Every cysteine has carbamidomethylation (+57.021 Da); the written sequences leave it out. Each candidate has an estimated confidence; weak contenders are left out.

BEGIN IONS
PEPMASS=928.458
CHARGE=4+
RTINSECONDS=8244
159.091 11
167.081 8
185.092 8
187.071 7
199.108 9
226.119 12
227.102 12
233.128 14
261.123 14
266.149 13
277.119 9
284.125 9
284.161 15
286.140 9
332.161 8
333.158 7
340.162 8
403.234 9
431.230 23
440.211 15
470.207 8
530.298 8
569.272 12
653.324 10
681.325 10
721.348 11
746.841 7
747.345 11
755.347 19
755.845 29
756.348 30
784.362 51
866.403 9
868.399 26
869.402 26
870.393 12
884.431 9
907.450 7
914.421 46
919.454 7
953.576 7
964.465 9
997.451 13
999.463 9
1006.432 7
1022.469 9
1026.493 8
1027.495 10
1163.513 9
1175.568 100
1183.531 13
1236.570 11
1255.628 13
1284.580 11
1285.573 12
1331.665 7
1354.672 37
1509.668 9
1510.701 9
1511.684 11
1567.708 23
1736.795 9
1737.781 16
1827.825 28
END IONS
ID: AGAGTINELSHFGVPSVFVPYPYAVDDHQFYNAK
Probability correct: 60%
Close rivals: none of these (40%)
Marked peaks:
y13++ 784.362
y15++ 914.421
b14+ 1354.672
y15+ 1827.825
int PSVF 431.230
y13+ 1567.708
int VPS 284.161
b13+ 1255.628
int VPS-H2O 266.149
y10+ 1236.570
int AVD 286.140
y8+ 1022.469
b18-NH3++ 884.431
b5-H2O+ 340.162
int PSVFV 530.298
int PYA 332.161
y7+ 907.450

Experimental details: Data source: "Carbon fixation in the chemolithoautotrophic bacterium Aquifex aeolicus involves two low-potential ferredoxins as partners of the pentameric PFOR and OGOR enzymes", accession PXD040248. The specimen is from Aquifex aeolicus. Conditions of this sample: strain: VF5; material: cells; medium: SME mineral medium with thiosulfate under H2/CO2; time: late exponential phase; extract: total protein extract (5% SDS), S-Trap digestion. Protease: trypsin. Peptides were fragmented with HCD and the spectra were recorded on Q Exactive.